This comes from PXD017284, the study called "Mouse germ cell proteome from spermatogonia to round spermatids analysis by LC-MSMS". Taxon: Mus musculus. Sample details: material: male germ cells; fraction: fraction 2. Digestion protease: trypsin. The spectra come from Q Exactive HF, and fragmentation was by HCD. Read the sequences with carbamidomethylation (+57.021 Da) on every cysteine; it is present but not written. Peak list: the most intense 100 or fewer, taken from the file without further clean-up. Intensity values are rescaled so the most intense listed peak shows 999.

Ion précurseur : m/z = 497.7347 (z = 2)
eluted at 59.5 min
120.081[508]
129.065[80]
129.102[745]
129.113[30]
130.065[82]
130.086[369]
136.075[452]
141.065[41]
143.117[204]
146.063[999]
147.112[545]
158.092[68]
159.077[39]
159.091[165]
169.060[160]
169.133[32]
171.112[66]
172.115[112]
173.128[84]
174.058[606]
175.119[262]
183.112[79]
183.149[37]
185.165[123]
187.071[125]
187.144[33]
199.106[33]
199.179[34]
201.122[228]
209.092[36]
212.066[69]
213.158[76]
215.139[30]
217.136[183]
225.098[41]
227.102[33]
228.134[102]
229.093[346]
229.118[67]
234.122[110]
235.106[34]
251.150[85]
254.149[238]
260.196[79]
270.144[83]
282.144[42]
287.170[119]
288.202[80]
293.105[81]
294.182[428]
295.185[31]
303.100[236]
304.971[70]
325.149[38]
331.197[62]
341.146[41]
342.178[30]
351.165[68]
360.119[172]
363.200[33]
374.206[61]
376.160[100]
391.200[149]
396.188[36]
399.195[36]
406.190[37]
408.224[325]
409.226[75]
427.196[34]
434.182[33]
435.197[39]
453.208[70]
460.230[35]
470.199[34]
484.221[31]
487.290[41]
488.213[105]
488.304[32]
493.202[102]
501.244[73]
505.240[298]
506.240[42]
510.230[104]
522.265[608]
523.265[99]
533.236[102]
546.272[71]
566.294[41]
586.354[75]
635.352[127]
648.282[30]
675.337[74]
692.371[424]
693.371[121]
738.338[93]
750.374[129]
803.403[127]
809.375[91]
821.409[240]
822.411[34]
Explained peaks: y1 +K (147.112) | y2 +F (294.182) | y3 +N (408.224) | y4 +N (522.265) | y5 +I (635.352) | y6 +G (692.371) | y7 +E (821.409) | b1 +(+42.01)-M (174.058) | b2 +E (303.100) | b3 +G (360.119) | y1-H2O (129.102) | y1-NH3 (130.086) | y3-NH3 (391.200) | y4-NH3 (505.240) | y6-NH3 (675.337) | y7-H2O (803.403) | a1 (146.063) | int GI-CO (143.117) | int EG-CO (159.077) | int EG-H2O (169.060) | int GI (171.112) | int EG (187.071) | int IN (228.134) | int NN (229.093) | int INN (342.178) | int NNF (376.160) | int GINN (399.195) | immonium F (120.081) | y2 isotope (295.185) | y3 isotope (409.226) | y4-NH3 isotope (506.240) | y4 isotope (523.265) | y6 isotope (693.371) | y7 isotope (822.411)
Best match: (+42.01)-MEGINNFK
Probability correct: 0.99
Could also be: -
Modified residues: acetylation on the N-terminus
Share of listed intensity explained: 62%
Bonds covered: 7 of 7
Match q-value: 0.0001
Neutral mass: 993.455 Da
Order not fixed by the main ion series: none